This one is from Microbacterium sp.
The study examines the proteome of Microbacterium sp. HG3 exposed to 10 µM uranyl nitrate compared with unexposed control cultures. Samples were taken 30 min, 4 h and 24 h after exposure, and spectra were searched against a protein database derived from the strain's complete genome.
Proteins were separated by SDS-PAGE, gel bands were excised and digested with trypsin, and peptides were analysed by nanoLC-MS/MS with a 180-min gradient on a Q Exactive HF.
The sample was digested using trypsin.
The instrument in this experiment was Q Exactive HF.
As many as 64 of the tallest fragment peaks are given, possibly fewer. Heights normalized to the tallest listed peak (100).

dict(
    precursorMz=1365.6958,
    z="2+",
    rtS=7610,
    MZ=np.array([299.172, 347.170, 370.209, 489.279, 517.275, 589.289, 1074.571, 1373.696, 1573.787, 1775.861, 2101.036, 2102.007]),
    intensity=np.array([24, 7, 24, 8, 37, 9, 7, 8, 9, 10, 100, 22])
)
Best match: AVQAFIPIDSDAELADVTTALGDELR (strong)
PTMs: none
Molecular formula: C119H192N30O43
Precursor mass error: +0.4 ppm
Bond coverage: 8 of 25
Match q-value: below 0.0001
Ions assigned: y5 = 589.289, y10 = 1074.571, y15 = 1573.787, y17 +SD = 1775.861, y20 +PID = 2101.036, b3 +AVQ = 299.172, b4 +A = 370.209, b5 +F = 517.275, a5 = 489.279, internal QAF = 347.170